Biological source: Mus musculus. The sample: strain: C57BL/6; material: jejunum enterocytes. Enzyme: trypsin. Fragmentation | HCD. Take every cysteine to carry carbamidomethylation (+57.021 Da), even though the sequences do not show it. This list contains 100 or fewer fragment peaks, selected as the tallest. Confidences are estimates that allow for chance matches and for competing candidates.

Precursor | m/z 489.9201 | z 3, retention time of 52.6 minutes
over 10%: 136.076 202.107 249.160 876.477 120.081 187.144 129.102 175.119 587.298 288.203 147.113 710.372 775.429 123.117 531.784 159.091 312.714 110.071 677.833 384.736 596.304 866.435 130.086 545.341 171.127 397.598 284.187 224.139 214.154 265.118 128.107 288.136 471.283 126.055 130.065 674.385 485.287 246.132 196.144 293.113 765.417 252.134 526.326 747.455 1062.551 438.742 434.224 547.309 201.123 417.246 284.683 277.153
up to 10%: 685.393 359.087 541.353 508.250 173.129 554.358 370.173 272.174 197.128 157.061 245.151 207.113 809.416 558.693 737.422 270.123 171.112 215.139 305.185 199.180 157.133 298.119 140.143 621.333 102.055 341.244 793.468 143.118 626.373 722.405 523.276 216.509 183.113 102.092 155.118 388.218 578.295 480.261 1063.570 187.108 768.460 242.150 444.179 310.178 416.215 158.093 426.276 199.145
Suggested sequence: LYEWTTEKELR 99%
Modified residues: none | Elemental formula: C67H102N16O21 | Backbone bonds with an ion: 10 of 10 | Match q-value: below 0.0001 | Taxon: Mus musculus | Order not shown by the fragments: none
Peak labels: 136.076 [imm(Y)], 249.160 [a2], 876.477 [y7], 175.119 [y1], 587.298 [y9-H2O^2+], 288.203 [y2], 775.429 [y6], 531.784 [y8^2+], 159.091 [imm(W)], 677.833 [y10^2+], 596.304 [y9^2+], 545.341 [y4], 674.385 [y5], 1062.551 [y8], 438.742 [y7^2+], 417.246 [y3], 277.153 [b2], 102.055 [imm(E)], 523.276 [y8-NH3^2+], 388.218 [y6^2+], 158.093 [y1-NH3]